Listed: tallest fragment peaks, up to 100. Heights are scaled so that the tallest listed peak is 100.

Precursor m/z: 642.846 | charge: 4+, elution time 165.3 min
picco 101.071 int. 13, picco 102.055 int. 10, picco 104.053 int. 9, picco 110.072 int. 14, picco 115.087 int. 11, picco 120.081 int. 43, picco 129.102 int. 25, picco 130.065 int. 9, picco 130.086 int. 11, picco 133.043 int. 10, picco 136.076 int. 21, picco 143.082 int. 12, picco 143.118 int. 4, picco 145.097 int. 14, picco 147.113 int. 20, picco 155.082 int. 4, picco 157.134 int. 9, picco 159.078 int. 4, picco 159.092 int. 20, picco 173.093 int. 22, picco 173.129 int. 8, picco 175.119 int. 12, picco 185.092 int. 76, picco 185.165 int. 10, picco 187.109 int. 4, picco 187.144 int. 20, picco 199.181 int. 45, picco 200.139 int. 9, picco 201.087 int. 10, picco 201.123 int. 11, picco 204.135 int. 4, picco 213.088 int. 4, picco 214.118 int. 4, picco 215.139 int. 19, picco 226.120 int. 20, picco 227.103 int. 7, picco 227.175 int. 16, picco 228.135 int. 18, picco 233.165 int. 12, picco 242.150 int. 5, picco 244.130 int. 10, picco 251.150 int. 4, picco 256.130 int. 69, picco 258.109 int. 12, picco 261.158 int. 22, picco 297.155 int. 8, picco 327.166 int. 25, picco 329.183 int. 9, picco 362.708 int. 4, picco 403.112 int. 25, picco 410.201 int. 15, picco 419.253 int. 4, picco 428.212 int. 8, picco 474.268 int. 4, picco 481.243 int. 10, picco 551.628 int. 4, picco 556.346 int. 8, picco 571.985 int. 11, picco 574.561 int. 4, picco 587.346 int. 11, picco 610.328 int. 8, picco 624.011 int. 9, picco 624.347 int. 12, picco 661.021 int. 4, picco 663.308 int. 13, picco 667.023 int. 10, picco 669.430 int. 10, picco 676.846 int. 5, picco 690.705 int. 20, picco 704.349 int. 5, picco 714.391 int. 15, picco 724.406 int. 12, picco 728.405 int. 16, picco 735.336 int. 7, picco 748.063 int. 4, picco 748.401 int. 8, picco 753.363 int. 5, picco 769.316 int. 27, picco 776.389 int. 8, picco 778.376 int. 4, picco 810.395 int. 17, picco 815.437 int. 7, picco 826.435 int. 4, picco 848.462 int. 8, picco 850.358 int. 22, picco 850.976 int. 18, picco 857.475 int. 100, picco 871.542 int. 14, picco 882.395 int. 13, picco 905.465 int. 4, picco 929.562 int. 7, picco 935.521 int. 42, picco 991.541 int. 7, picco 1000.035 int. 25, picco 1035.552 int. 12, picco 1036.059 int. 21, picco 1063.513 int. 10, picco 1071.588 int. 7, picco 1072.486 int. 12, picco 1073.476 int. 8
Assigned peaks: 102.06 = Imm-E | 110.07 = Imm-H | 115.09 = int AA-CO | 129.10 = y1-H2O | 130.09 = y1-NH3 | 143.08 = int AA | 145.10 = int AT-CO | 147.11 = y1 | 155.08 = int GP | 173.09 = int AT | 185.09 = b2 | 187.11 = y2-NH3 | 201.09 = int AE | 204.14 = y2 | 214.12 = int NV | 228.14 = a3 | 244.13 = y3-NH3 | 251.15 = int IH | 256.13 = b3 | 258.11 = int AEG | 261.16 = y3 | 327.17 = b4 | 362.71 = y7++ | 410.20 = b5-H2O | 419.25 = y8++ | 428.21 = b5 | 474.27 = y5 | 481.24 = b6-H2O | 571.99 = y17+++ | 587.35 = y6 | 624.01 = y19+++ | 624.35 = y19+++ isotope | 667.02 = y20+++ | 690.71 = y21+++ | 714.39 = y22+++ | 724.41 = y7 | 748.06 = y23+++ | 748.40 = y23+++ isotope | 848.46 = y17-H2O++ | 857.48 = y17++ | 935.52 = y19++ | 991.54 = y20-NH3++ | 1000.04 = y20++ | 1035.55 = y21++ | 1036.06 = y21++ isotope
Rank 1: [+42.0106]-AAAATAAEGVPSRGPPGEVIHLNVGGK, 99%
PTMs: acetylation on the N-terminus
Chemical formula: C111H182N34O36
Calculated monoisotopic mass: 2567.3456 Da
Bond coverage: 15 of 26
Protein's organism: Homo sapiens

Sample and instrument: Sample: Homo sapiens. Conditions of this sample: material: cell line; strain: OVISE. Digestion enzyme: trypsin. How were the ions fragmented? By HCD.